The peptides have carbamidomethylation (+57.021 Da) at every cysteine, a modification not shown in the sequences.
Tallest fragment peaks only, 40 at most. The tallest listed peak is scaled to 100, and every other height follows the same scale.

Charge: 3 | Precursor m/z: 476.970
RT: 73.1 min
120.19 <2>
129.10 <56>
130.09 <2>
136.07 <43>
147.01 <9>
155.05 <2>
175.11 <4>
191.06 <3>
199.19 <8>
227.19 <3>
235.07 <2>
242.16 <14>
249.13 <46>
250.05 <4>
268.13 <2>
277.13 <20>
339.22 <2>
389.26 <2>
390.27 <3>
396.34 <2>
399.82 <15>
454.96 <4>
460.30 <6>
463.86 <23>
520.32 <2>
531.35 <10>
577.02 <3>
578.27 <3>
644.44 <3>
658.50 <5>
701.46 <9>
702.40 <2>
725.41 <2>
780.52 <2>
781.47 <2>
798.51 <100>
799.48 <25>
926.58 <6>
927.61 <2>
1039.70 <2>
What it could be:
1. LYILKPGIAATLR, probability 99%
Modifications: none | Chemical formula: C68H117N17O16 | Explained intensity: 75% | Backbone bonds with an ion: 11 of 12 | Observed mass: 1427.888 Da | Order taken from the database: T11-L12
What each peak is: 136.07 (imm Y), 175.11 (y1), 249.13 (a2), 277.13 (b2), 389.26 (y3), 390.27 (b3), 399.82 (y8^2+), 454.96 (y9-H2O^2+), 460.30 (y4), 463.86 (y9^2+), 520.32 (y10^2+), 531.35 (y5), 577.02 (y11^2+), 644.44 (y6), 658.50 (y12^2+), 701.46 (y7), 702.40 (y7 isotope), 780.52 (y8-H2O), 781.47 (y8-NH3), 798.51 (y8), 799.48 (y8 isotope), 926.58 (y9), 927.61 (y9 isotope), 1039.70 (y10)

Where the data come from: Species listed for the study: Rhizobium sp. Leaf68 and Sphingomonas sp. Leaf257. The protease here was trypsin. MS2 spectra: HCD, acquired on Orbitrap Fusion. Fragment tolerance: 0.5 m/z.